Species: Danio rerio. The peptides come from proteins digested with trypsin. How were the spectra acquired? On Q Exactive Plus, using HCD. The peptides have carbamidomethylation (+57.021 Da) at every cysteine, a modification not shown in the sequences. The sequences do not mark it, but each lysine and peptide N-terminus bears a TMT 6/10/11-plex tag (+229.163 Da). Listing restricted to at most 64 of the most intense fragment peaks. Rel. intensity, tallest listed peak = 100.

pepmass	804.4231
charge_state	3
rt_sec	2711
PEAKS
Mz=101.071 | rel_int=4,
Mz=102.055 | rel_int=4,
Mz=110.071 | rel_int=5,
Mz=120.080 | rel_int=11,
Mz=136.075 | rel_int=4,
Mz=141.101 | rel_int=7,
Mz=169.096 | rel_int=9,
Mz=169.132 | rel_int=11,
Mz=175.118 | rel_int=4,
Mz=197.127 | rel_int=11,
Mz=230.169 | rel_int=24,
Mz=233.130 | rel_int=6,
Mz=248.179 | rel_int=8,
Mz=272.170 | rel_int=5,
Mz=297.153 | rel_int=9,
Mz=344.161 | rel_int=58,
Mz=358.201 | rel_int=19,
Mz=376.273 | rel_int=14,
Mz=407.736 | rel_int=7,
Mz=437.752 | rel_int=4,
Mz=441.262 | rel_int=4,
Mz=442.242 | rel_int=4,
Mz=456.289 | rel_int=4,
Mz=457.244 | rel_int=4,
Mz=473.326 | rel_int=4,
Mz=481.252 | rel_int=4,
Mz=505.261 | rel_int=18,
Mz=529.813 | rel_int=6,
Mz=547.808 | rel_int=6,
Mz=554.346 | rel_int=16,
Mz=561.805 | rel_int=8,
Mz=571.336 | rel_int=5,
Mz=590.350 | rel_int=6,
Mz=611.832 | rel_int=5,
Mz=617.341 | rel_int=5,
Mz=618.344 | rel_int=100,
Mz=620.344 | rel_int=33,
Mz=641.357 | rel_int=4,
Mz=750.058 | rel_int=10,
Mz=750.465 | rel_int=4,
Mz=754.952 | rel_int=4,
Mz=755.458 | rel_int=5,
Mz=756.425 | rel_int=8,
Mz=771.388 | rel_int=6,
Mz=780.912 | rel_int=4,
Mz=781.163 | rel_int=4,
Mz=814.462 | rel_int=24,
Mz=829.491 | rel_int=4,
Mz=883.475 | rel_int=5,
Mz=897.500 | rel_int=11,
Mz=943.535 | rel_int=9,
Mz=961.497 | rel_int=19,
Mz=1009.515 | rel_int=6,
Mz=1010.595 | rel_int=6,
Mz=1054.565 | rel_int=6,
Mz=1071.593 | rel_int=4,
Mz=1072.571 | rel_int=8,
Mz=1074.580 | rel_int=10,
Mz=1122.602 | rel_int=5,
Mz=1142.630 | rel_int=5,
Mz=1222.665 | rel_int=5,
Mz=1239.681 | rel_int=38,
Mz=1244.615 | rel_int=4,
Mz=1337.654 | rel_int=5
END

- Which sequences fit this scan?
  1. M(ox)GAIPVM(ox)IPAQNKDGS(ph)IV: 0.99

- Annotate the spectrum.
  101.071 (immonium Q) | 141.101 (int PA-CO) | 169.096 (int PA) | 169.132 (int PV-CO) | 197.127 (int PV) | 230.169 (whole tag) | 297.153 (int PAQ) | 344.161 (int PVM(ox)) | 441.262 (b3-CH4SO+) | 457.244 (int IPVM(ox)) | 505.261 (b3+) | 554.346 (b4-CH4SO+) | 590.350 (a4+) | 618.344 (b4+) | 620.344 (y10-H3PO4++) | 750.465 (b6-CH4SO+) | 814.462 (b6+) | 829.491 (y6-H3PO4+) | 883.475 (int PAQNKD) | 897.500 (b7-CH4SO+) | 943.535 (y7-H3PO4+) | 961.497 (b7+) | 1009.515 (y17-NH3++) | 1071.593 (y8-H3PO4+) | 1074.580 (b8+) | 1142.630 (y9-H3PO4+) | 1239.681 (y10-H3PO4+) | 1337.654 (y10+)

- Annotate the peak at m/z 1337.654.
  m/z 1337.654 is identified as y10+, representing the last 10 residues (PAQNKDGSIV), charge 1+.

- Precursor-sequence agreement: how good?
  Using the theoretical m/z of 804.4208, one obtains an error of +2.8 ppm.

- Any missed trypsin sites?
  After K13; 1 in total.

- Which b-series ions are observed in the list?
  b3, b4, b6, b7 and b8.